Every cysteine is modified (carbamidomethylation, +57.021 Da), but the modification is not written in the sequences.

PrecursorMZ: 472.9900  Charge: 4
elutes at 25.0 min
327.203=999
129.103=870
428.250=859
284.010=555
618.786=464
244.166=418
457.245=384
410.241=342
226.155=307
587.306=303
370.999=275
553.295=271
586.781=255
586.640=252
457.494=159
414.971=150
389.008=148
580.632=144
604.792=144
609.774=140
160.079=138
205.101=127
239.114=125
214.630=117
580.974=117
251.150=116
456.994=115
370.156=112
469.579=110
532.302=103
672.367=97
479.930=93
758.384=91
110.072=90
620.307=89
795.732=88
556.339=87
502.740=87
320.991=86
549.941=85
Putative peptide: MTHLHM(ox)RPSEPKPSPK
Certainty: 75%
Other candidates: M(ox)THLHMRPSEPKPSPK 10%
These differ only in where the modification sits.
Precursor neutral mass: 1887.931 Da
Peak labels for the leading candidate: y6++ 327.203; y1-H2O+ 129.103; y4+ 428.250; b10++ 618.786; y2+ 244.166; y4-H2O+ 410.241; y2-H2O+ 226.155; y10-NH3++ 553.295; y15+++ 586.640; y14++++ 414.971; b10-H2O++ 609.774; a2+ 205.101; int. TH 239.114; y4++ 214.630; int. HL 251.150; precursor-CH4SO++++ 456.994; b3+ 370.156; y12+++ 469.579; imm(H) 110.072; b5+ 620.307; y5+ 556.339

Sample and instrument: The sample material stems from Homo sapiens. Fragmentation used: HCD.